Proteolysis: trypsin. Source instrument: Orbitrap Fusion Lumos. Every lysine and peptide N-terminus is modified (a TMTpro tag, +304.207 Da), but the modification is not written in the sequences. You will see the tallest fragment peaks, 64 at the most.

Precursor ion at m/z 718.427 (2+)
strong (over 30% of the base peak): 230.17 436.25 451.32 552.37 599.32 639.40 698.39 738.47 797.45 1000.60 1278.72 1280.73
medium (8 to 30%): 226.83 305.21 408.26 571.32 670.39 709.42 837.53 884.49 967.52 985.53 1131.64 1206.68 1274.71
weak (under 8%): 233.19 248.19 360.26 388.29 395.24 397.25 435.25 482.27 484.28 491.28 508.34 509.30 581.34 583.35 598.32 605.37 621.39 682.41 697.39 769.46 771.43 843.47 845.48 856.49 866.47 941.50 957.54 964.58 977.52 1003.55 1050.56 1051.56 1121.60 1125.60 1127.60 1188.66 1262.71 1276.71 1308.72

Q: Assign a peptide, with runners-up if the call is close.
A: MYVVSTK (99%)

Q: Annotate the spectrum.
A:
mz,ion
305.21,tag ion
408.26,a1+
436.25,b1+
451.32,y1+
552.37,y2+
571.32,a2+
599.32,b2+
621.39,y3-H2O+
639.40,y3+
670.39,a3+
698.39,b3+
709.42,parent-H2O++
738.47,y4+
769.46,a4+
797.45,b4+
837.53,y5+
856.49,a5+
866.47,b5-H2O+
884.49,b5+
957.54,a6+
967.52,b6-H2O+
985.53,b6+
1000.60,y6+

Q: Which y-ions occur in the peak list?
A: y1, y2, y3, y4, y5 and y6.

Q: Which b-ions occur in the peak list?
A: b1, b2, b3, b4, b5 and b6.

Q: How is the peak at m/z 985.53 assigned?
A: m/z 985.53 = b6+; the first 6 residues (MYVVST), charge 1+.